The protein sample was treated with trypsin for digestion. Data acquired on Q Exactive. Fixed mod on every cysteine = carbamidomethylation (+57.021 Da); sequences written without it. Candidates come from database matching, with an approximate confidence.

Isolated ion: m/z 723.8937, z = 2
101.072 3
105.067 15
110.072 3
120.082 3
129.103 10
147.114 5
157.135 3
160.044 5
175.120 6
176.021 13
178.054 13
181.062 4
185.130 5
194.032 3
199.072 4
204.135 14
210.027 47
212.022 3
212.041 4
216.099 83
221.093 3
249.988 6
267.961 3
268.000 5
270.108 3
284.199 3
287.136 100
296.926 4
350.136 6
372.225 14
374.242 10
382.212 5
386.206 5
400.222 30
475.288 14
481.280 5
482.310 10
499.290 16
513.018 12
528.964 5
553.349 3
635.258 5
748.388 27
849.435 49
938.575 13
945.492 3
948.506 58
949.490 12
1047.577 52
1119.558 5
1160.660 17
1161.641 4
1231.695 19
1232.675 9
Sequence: SQAIVVTGTDTGIGK
Chance of being right: 0.99
Formula: C61H107N17O23
Calculated monoisotopic mass: 1445.7726 Da
Backbone bonds with an ion: 10 of 14
Peaks accounted for: 101.072: imm. Q, 129.103: y1-H2O, 147.114: y1, 157.135: AI-CO internal, 185.130: AI internal, 199.072: b2-NH3, 204.135: y2, 216.099: b2, 270.108: b3-NH3, 284.199: AIV internal, 287.136: b3, 372.225: a4, 374.242: y4, 382.212: b4-H2O, 400.222: b4, 475.288: y5, 481.280: b5-H2O, 499.290: b5, 748.388: y8, 849.435: y9, 948.506: y10, 1047.577: y11, 1160.660: y12, 1231.695: y13